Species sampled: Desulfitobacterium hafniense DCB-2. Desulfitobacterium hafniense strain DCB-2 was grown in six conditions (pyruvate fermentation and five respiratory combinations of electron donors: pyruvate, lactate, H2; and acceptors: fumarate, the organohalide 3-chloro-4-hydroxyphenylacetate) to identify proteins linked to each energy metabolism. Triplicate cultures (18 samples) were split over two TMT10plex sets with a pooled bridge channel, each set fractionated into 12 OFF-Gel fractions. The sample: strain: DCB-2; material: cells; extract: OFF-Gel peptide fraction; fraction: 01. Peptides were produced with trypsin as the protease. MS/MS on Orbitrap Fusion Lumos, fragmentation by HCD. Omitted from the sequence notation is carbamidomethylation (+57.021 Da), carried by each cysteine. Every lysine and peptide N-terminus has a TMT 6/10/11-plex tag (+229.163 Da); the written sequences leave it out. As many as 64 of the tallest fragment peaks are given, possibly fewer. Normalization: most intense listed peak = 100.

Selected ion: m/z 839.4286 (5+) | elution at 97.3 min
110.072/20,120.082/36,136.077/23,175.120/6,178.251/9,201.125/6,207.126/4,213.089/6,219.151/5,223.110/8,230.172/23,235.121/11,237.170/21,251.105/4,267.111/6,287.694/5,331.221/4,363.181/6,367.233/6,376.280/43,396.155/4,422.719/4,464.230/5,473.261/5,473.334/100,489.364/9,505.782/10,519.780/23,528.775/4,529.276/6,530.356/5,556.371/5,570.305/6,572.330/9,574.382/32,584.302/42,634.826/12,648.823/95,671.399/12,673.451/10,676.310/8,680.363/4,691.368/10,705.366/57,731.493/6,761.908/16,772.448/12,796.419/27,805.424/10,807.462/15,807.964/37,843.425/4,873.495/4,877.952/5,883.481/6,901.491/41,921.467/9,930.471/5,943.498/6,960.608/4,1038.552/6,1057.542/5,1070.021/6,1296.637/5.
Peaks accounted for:
376.280  y1+ +K
473.334  y2+ +P
237.170  y2++
574.382  y3+ +T
287.694  y3++
673.451  y4+ +V
473.261  b2+ +EN
572.330  b3+ +V
671.399  b4+ +V
772.448  b5+ +T
901.491  b6+ +E
1038.552  b7+ +H
519.780  b7++
584.302  b8++ +E
1296.637  b9+ +E
648.823  b9++
705.366  b10++ +L
761.908  b11++ +L
805.424  b12++ +S
930.471  b14++ +YS
556.371  y3-H2O+
883.481  b6-H2O+
796.419  b12-H2O++
877.952  b13-H2O++
921.467  b14-H2O++
331.221  a1+
873.495  a6+
201.125  int. VT
207.126  int. PH-CO
213.089  int. PD
223.110  int. SY-CO
235.121  int. PH
251.105  int. SY
267.111  int. EH
363.181  int. PHQ
396.155  int. EHE
464.230  int. PHQT
676.310  int. PHQTPD
110.072  H immonium
120.082  F immonium
136.077  Y immonium
230.172  tag ion
Top candidate: ENVVTEHEELLSYSYDATAAM[Oxidation]PHQTPDVFVTPK
Certainty: confident
Mods: oxidation on M21 | Calculated mass: 4192.0716 Da | Share of listed intensity explained: 81% | Cleavages seen: 16 of 32 | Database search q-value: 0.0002 | Protein match: FAD linked oxidase domain protein (Dhaf_4518, B8FWM1) | Protein's organism: Desulfitobacterium hafniense | Observed mass: 4192.107 Da | Order taken from the database: E1-N2, Y13-S14, Y15-F29